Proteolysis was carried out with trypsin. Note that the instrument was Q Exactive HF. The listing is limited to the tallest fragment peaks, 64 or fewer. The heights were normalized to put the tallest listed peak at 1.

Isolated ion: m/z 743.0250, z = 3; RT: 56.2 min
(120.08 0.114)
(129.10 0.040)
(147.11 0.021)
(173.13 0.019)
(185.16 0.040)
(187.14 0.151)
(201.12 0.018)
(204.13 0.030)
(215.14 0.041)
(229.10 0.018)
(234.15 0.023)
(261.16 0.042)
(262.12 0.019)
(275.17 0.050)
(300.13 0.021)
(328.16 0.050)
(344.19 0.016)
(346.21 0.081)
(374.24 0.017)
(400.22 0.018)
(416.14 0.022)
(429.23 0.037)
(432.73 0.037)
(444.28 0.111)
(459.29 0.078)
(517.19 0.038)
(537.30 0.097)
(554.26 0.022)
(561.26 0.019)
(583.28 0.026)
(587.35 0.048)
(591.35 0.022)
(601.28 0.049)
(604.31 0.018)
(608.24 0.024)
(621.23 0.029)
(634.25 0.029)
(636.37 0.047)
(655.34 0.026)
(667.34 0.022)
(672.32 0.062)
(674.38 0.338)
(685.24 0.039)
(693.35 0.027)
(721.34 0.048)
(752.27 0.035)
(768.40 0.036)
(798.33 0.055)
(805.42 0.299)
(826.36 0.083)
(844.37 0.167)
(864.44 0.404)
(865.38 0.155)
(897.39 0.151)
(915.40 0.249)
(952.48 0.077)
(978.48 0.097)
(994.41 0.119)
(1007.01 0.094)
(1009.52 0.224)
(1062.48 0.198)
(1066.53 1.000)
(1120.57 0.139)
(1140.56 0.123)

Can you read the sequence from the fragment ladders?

The precursor at m/z 743.0250 with charge 3+ has a neutral mass of 2226.053 Da.

y series from the C-terminal end, starting value H2O + H+ (19.018):
y1 147.11: +128.09 = K
y2 204.13: +57.02 = G
y3 275.17: +71.04 = A
y4 346.21: +71.04 = A
y5 459.29: +113.08 = L/I
y6 587.35: +128.06 = Q
y7 674.38: +87.03 = S
y8 805.42: +131.04 = M
y9 952.48: +147.06 = F
y10 1009.52: +57.04 = G
y11 1066.53: +57.01 = G
Going from the last y ion to the whole peptide (MH+): 1160.53 = residues left unassigned

b ions, from the N-terminus, starting at a proton (1.007):
b(n) 601.28: +600.27 = residues left unassigned
b(n) 672.32: +71.04 = A
b(n) 844.37: +172.05 = a gap that could be D + G
b(n) 915.40: +71.03 = A
b(n) 1062.48: +147.08 = F

The complement of y 1066.53 lies 99.06 from b 1062.48: V

From these steps alone: <gap 600.27>A<gap 172.05>AFVGGFMSQLAAGK. Read L as L or I.

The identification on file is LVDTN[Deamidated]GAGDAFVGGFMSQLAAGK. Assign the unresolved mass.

600.27: LVDTN[Deamidated]G, 600.276 by calculation
172.05: GD, 172.048 by calculation
Whole peptide: calculated 2226.063 Da, measured 2226.053.

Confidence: probable
Fragment annotation:
mz,ion
1066.53,y11
674.38,y7
805.42,y8
915.40,b10
1009.52,y10
1062.48,b11
844.37,b9
897.39,b10-H2O
120.08,immonium F
826.36,b9-H2O
346.21,y4
459.29,y5
952.48,y9
672.32,b7
275.17,y3
601.28,b6
587.35,y6
129.10,y1-H2O
185.16,a2
204.13,y2
583.28,b6-H2O
147.11,y1
262.12,GGF internal
400.22,SQLA internal